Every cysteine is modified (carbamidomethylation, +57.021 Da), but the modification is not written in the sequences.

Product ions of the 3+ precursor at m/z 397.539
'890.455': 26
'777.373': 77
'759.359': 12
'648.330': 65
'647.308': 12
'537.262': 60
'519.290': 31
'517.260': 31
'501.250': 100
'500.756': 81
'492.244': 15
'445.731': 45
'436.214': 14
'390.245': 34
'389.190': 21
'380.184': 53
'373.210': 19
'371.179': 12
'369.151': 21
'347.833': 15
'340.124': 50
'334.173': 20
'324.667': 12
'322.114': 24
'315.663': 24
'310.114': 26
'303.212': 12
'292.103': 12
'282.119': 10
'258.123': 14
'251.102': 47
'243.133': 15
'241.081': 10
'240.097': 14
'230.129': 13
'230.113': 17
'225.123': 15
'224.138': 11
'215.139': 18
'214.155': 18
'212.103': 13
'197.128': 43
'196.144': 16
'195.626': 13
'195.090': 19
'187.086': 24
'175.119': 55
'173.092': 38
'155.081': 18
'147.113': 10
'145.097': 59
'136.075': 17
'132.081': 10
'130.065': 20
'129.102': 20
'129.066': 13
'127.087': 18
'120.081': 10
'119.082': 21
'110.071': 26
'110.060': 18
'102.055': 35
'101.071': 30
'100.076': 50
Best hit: ATQLEEESKR
Match probability: 0.99
Competing matches: none in contention
Formula: C48H83N15O20; Bond coverage: 8 of 9; Protein match: Zn-dependent PLC domain-containing protein (AXG93_3242s1490, A0A176WK08); Precursor neutral mass: 1189.595 Da; Stretches of unproven order: A1-T2
Peaks accounted for:
  501.250 y8-NH3++
  500.756 y8-H2O++
  777.373 y6
  648.330 y5
  145.097 a2
  175.119 y1
  380.184 y6-H2O++
  445.731 y7++
  173.092 b2
  102.055 imm. E
  390.245 y3
  519.290 y4
  101.071 imm. Q
  890.455 y7
  315.663 y5-H2O++
  389.190 y6++
  215.139 int. LE-CO
  155.081 b2-H2O
  230.113 int. TQ
  225.123 int. LE-H2O
  243.133 int. LE
  195.626 y3++
  212.103 int. TQ-H2O
  303.212 y2
  759.359 y6-H2O
  324.667 y5++

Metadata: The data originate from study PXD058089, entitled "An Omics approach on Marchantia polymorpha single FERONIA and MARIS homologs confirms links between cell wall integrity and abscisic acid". Material from Marchantia polymorpha was analysed. The sample: run type: fraction series; material: thallus with rhizoids; pooled conditions: Tak-1, Tak-2, Mpfer-1, Mpmri-1; extract: strong cation exchange fractionation; fraction: SCX fraction 7. The protein sample was treated with trypsin for digestion. Tandem mass spectra were obtained on Q Exactive Plus by means of HCD fragmentation.